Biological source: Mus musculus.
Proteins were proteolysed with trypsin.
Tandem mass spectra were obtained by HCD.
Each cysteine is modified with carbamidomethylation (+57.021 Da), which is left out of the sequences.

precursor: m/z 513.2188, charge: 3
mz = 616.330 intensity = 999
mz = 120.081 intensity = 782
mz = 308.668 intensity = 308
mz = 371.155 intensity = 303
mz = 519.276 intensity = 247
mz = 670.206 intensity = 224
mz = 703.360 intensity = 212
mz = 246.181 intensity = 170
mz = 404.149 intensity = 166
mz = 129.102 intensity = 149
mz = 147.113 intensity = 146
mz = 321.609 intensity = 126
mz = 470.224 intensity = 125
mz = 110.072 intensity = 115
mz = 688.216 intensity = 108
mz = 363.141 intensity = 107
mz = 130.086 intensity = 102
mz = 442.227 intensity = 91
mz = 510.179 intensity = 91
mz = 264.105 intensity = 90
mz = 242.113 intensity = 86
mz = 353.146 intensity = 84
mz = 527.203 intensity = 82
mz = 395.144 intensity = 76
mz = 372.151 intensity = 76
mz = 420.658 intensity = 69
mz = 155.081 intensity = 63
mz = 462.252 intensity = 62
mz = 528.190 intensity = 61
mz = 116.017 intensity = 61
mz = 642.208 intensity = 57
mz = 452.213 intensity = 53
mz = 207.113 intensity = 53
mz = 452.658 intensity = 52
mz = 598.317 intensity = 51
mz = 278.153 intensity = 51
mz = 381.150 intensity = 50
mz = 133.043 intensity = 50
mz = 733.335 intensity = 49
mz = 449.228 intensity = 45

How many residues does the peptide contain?
Residues: 13.

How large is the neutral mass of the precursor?
1536.635 Da. Working: subtract the proton mass 1.00728 from the m/z, then multiply by 3.

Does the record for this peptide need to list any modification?
The answer is yes: oxidation on M4.

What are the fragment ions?
147.113: y1 +K; 246.181: y2 +V; 462.252: y4 +SE; 519.276: y5 +G; 616.330: y6 +P; 308.668: y6(2+); 703.360: y7 +S; 381.150: b3 +ENH; 528.190: b4 +M[+15.9949]; 688.216: b5 +C; 129.102: y1-H2O; 130.086: y1-NH3; 598.317: y6-H2O; 363.141: b3-H2O; 510.179: b4-H2O; 670.206: b5-H2O; 452.658: b7-H2O(2+); 155.081: PG internal; 242.113: SPG internal; 371.155: PGSE internal; 470.224: PGSEV internal; 110.072: imm H; 120.081: imm F; 133.043: imm C(cam)

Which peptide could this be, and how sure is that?
#1 ENHM[+15.9949]CFSPGSEVK (0.99)